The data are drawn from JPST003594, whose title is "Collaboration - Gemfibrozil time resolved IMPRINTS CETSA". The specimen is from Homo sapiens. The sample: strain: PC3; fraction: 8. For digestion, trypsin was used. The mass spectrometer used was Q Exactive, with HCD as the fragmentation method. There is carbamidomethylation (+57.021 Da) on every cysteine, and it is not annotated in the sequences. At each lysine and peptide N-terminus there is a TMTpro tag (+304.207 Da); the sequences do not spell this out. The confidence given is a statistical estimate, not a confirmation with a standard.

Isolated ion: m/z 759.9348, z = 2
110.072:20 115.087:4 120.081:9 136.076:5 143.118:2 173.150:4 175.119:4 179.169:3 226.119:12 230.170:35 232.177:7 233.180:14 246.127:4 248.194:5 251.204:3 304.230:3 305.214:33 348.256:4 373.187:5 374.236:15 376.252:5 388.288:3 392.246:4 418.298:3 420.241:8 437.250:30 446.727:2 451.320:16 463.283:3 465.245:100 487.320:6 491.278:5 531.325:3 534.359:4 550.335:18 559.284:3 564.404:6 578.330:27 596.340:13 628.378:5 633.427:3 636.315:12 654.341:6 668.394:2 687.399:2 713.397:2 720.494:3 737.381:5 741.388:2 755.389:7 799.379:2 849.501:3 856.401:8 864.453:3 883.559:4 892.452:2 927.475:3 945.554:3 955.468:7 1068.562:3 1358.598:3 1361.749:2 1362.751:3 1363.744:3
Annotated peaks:
mz,ion
451.32,y1
564.40,y2
720.49,y4
883.56,y5
392.25,b1
636.32,b3
799.38,b4
856.40,b5
955.47,b6
1068.56,b7
491.28,y6-NH3++
927.48,a6
136.08,imm Y
305.21,cleaved tag
Rank 1: SEDYGVLK, fairly high, 85%
Formula: C56[13C]14H113N11[15N]4O21; Matched intensity: 20%; Bonds covered: 6 of 7; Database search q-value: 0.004; Protein match: Peroxiredoxin-2 (PRDX2, P32119); Neutral mass: 1517.855 Da; Peptide ends: one end was not made by the enzyme